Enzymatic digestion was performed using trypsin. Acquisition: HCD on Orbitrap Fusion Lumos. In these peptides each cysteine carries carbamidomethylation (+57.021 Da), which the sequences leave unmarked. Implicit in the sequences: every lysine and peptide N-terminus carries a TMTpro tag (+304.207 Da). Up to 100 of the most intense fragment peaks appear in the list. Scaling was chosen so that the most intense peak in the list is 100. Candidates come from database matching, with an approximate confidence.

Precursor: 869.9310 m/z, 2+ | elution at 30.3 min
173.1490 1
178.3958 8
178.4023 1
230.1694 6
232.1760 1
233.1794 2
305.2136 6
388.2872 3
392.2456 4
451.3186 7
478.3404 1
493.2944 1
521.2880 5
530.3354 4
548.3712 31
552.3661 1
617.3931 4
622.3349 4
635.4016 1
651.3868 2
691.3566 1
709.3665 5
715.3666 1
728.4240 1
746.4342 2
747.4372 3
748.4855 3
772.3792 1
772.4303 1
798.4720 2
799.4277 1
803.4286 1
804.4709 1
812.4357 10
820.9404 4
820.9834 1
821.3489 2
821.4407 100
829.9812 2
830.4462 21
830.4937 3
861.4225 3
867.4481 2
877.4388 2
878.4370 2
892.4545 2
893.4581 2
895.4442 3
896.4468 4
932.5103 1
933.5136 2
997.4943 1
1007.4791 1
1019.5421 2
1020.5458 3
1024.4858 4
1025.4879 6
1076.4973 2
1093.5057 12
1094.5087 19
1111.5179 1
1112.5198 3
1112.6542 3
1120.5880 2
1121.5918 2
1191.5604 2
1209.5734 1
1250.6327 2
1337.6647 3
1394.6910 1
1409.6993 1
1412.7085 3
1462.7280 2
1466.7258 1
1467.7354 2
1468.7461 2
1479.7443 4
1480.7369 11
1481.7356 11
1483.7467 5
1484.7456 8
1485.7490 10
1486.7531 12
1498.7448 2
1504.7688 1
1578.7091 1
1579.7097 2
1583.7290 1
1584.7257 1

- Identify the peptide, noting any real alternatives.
  SETSWES(ph)PK [almost certain, 99%]

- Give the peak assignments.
  - 305.2136: intact tag
- 392.2456: b1
- 451.3186: y1
- 493.2944: a2
- 521.2880: b2
- 548.3712: y2
- 617.3931: y3-H3PO4
- 622.3349: b3
- 691.3566: b4-H2O
- 709.3665: b4
- 715.3666: y3
- 746.4342: y4-H3PO4
- 820.9404: parent-H3PO4++
- 861.4225: parent-NH3++
- 867.4481: a5
- 877.4388: b5-H2O
- 878.4370: b5-H2O 13C
- 895.4442: b5
- 932.5103: y5-H3PO4
- 1019.5421: y6-H3PO4
- 1024.4858: b6
- 1093.5057: b7-H3PO4
- 1120.5880: y7-H3PO4

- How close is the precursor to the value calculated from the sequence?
  Calculated m/z 869.9309 implies an error of +0.2 ppm.

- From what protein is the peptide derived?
  Protein LYRIC (MTDH, Q86UE4), residues 562 to 570.

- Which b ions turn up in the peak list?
  b1, b2, b3, b4, b5 and b6.

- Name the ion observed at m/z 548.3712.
  m/z 548.3712 is y2: the last 2 residues (PK), charge 1+.